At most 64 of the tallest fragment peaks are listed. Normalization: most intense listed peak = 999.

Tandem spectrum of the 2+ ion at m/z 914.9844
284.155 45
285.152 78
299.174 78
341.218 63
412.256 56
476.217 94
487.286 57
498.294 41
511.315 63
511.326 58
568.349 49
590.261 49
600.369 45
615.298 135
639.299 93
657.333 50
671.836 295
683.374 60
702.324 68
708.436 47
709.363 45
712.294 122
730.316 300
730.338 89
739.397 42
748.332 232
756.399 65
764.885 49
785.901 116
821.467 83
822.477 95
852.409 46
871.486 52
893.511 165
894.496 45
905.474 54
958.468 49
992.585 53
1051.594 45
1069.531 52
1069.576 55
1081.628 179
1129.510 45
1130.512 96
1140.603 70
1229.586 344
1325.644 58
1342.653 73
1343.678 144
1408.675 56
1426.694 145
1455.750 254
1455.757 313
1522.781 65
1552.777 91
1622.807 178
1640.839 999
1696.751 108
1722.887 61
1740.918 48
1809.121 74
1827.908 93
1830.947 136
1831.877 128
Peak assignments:
- y5, 487.286
- y6, 600.369
- y9, 871.486
- y11, 1081.628
- b4, 476.217
- b5, 590.261
- b7, 748.332
- b9, 958.468
- b11, 1130.512
- b12, 1229.586
- b13, 1342.653
- b14, 1455.750
- b16, 1640.839
- b7-18, 730.316
- b13-17, 1325.644
- b15-17, 1552.777
- b16-18, 1622.807
- b17-17, 1722.887
- LIN internal, 341.218
- LINA internal, 412.256
Peptide call: ITC[+57.0215]TNGTPIDGVLINAVA
Chance of being right: 99%
Modified residues: carbamidomethylation on C3; Chemical formula: C78H133N21O27S; Monoisotopic mass: 1827.9400 Da; Backbone bonds with an ion: 9 of 17; From protein: Tail fiber protein (A0A6M4B9N9); Protein positions: 110-127; Cleavage: one end was not made by the enzyme; Order not fixed by the main ion series: I1-T4, G6-T7, P8-I9, D10-G11, N15-A16, V17-A18

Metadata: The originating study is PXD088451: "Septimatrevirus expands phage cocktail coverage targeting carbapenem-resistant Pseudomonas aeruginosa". The digestion used trypsin. Tandem mass spectra were obtained on timsTOF HT.